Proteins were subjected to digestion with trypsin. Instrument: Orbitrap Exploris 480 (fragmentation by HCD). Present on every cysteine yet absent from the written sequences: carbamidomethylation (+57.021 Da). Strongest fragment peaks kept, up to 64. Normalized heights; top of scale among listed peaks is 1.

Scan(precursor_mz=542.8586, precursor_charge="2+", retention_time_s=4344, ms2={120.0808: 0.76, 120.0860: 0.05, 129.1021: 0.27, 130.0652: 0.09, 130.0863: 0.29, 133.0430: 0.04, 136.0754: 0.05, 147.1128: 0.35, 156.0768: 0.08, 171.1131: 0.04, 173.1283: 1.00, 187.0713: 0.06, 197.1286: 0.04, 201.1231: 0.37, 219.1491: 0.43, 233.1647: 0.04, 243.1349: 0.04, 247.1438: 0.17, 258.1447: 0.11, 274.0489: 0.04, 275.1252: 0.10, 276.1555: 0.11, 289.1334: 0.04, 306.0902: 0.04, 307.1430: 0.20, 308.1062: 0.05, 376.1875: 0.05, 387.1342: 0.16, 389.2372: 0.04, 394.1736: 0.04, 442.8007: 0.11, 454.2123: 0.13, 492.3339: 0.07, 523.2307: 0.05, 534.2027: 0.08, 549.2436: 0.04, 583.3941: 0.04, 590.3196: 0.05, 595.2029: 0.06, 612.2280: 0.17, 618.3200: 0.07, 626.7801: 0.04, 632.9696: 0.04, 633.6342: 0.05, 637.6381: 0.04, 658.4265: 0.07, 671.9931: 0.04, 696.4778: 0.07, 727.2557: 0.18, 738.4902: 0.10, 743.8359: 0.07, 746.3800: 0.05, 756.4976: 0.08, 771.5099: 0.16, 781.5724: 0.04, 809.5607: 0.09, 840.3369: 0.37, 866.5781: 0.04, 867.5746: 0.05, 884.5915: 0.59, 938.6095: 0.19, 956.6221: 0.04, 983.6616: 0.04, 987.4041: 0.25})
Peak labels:
ion	m/z
y1+ +K	147.1128
y2+ +E	276.1555
y3+ +I	389.2372
y5+ +RL	658.4265
y6+ +L	771.5099
y7+ +L	884.5915
y7++	442.8007
y8+ +V	983.6616
y8++	492.3339
b2+ +TV	201.1231
b5+ +LLR	583.3941
b6+ +L	696.4778
b7+ +I	809.5607
b8+ +E	938.6095
y1-H2O+	129.1021
y1-NH3+	130.0863
y2-H2O+	258.1447
y7-H2O+	866.5781
y7-NH3+	867.5746
a2+	173.1283
IE internal	243.1349
Possible identities:
  TVLLRLIEK	near certain, 99%
Chemical formula: C50H93N13O13
Monoisotopic mass: 1083.7016 Da
Error: +1.0 ppm
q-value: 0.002
Precursor neutral mass: 1083.703 Da